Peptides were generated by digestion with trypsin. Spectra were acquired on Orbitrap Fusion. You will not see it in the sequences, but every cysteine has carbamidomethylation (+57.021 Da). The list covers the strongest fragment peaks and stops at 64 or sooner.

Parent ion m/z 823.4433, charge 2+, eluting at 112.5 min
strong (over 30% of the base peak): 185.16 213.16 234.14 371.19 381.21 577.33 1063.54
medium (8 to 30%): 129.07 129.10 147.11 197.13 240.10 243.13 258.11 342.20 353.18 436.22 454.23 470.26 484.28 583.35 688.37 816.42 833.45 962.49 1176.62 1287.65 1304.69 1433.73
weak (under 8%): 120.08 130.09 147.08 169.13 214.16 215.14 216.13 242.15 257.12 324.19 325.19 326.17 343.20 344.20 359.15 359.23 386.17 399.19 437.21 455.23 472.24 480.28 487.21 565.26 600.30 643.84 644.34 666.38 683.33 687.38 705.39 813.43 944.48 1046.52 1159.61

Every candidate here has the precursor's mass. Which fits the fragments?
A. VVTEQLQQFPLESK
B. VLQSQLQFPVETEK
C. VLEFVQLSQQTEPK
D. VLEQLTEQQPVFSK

D fits best.

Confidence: very strong
What each peak is: y1 (147.11), y2 (234.14), y3 (381.21), y4 (480.28), y5 (577.33), y6 (705.39), y7 (833.45), y8 (962.49), y9 (1063.54), y10 (1176.62), y11 (1304.69), y12 (1433.73), b2 (213.16), b3 (342.20), b4 (470.26), b5 (583.35), b7 (813.43), y1-H2O (129.10), y1-NH3 (130.09), y2-H2O (216.13), y6-H2O (687.38), y6-NH3 (688.37), y7-NH3 (816.42), y8-H2O (944.48), y9-NH3 (1046.52), y10-NH3 (1159.61), y11-NH3 (1287.65), y11-H2O^2+ (643.84), b3-H2O (324.19), b6-H2O (666.38), a2 (185.16), int(PV-CO) (169.13), int(PV) (197.13), int(QL-CO) (214.16), int(LT) (215.14), int(EQ-H2O) (240.10), int(QL) (242.15), int(LE) (243.13), int(QQ) (257.12), int(EQ) (258.11), int(QPV) (325.19), int(PVF) (344.20), int(LEQ-H2O) (353.18), int(TEQ) (359.15), int(LEQ) (371.19), int(EQQ) (386.17), int(LEQL) (484.28), int(TEQQ) (487.21), F immonium (120.08), y11-H2O^2+ M+1 (644.34)